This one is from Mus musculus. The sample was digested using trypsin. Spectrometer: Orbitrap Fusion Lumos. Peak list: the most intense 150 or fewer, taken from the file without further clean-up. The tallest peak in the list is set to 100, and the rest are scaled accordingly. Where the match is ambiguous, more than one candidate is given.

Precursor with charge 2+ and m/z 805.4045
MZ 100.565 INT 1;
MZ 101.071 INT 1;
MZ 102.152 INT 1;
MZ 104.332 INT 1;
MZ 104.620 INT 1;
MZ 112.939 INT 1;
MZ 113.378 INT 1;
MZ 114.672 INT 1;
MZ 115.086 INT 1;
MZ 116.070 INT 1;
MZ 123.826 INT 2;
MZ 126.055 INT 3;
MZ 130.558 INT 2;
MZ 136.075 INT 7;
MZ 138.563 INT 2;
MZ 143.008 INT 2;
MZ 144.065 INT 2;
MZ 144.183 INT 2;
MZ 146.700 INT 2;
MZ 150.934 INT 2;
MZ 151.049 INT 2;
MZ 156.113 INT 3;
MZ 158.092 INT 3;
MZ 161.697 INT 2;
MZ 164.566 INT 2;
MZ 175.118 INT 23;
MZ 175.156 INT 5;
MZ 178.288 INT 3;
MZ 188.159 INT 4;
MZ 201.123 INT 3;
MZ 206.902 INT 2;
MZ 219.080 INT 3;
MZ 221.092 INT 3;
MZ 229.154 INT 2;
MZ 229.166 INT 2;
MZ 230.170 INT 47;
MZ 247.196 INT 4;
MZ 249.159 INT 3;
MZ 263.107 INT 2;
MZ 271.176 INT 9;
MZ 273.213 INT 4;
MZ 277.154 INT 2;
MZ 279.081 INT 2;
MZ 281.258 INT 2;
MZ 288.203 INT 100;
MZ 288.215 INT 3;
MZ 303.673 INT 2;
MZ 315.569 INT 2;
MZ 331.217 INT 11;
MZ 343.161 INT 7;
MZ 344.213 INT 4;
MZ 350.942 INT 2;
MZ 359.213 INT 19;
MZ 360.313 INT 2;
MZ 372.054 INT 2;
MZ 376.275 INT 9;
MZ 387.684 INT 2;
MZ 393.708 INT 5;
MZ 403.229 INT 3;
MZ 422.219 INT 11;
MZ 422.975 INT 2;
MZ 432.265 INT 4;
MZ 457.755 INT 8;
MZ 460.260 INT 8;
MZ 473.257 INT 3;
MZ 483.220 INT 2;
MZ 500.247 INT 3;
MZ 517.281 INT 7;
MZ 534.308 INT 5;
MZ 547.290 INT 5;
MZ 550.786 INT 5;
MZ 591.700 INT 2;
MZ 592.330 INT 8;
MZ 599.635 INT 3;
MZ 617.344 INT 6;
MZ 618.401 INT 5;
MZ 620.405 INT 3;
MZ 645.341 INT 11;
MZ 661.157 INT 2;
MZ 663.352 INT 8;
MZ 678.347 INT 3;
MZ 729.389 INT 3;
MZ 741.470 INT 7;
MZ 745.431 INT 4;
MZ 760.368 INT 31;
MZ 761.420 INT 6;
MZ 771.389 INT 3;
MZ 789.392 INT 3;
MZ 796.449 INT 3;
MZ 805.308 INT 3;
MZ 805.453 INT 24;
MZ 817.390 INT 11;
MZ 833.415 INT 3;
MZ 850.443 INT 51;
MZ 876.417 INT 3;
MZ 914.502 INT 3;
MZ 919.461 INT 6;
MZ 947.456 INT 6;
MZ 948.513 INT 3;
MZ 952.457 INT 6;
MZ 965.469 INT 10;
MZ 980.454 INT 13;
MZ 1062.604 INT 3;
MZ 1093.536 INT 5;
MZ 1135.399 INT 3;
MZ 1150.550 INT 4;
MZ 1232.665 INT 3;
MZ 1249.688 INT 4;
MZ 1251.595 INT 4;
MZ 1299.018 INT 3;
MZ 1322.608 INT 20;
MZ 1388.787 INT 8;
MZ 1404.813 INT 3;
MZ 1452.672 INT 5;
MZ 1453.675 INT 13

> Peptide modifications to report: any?
Yes. The peptide carries the following: a TMT 6/10/11-plex tag on the N-terminus and deamidation on N5.

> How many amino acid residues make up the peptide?
Length: 12 residues.

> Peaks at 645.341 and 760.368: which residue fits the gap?
That is a gap of 115.027, so it matches asparagine (N) with deamidation (residue mass 115.027).

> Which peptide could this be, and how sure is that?
[TMT6plex]-ETGQN[Deamidated]GYLNDIR (confident)

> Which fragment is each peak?
ion	m/z
imm(Q)	101.071
imm(Y)	136.075
y(1)-NH3	158.092
y(1)	175.118
int(GY)	221.092
tag ion	230.170
int(YL-CO)	249.159
y(2)-NH3	271.176
int(YL)	277.154
y(2)	288.203
a(1)	331.217
int(LND)	343.161
b(1)	359.213
y(3)	403.229
a(2)	432.265
b(2)	460.260
y(4)-NH3	500.247
b(3)	517.281
a(4)	617.344
b(4)	645.341
b(5)	760.368
a(6)	789.392
b(6)	817.390
y(7)-NH3	833.415
y(7)	850.443
y(8)-H2O	947.456
a(7)	952.457
y(8)	965.469
b(7)	980.454
b(8)	1093.536
y(10)	1150.550
y(11)	1251.595
b(10)	1322.608

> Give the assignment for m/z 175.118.
m/z 175.118 is assigned as y(1), that is, the last residue (R), charge 1+.

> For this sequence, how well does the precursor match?
Calc. m/z 805.4046, error -0.1 ppm.

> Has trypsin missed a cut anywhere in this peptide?
None present.